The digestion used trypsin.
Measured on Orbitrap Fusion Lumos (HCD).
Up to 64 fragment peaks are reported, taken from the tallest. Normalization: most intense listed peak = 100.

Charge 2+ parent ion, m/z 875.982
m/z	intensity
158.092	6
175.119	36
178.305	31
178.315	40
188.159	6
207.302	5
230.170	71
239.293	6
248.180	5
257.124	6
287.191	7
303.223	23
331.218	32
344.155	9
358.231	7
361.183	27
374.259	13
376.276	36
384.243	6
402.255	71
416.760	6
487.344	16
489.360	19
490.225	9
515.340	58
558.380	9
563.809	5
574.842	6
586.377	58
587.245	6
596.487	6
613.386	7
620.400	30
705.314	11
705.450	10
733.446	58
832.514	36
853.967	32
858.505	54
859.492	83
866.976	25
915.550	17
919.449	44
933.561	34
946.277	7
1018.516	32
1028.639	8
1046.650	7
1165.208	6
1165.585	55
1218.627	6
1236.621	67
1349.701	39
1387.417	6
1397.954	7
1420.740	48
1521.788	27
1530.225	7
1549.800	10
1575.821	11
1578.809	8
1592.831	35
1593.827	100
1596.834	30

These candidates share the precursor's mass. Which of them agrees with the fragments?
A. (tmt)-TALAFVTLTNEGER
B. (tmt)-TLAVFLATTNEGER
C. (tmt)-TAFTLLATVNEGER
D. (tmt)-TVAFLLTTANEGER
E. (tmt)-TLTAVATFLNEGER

(tmt)-TALAFVTLTNEGER, labeled A.

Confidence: 0.99
Fragment assignments:
y1-NH3	158.092
y1	175.119
tag ion	230.170
a1	303.223
b1	331.218
y3-NH3	344.155
y3	361.183
a2	374.259
b2-H2O	384.243
b2	402.255
a3	487.344
y4	490.225
b3	515.340
a4	558.380
b4	586.377
y5-NH3	587.245
y6	705.314
a5	705.450
b5	733.446
b6	832.514
parent-H2O++	866.976
b7-H2O	915.550
y8	919.449
b7	933.561
y9	1018.516
b8-H2O	1028.639
b8	1046.650
y10	1165.585
y11	1236.621
y12	1349.701
y13	1420.740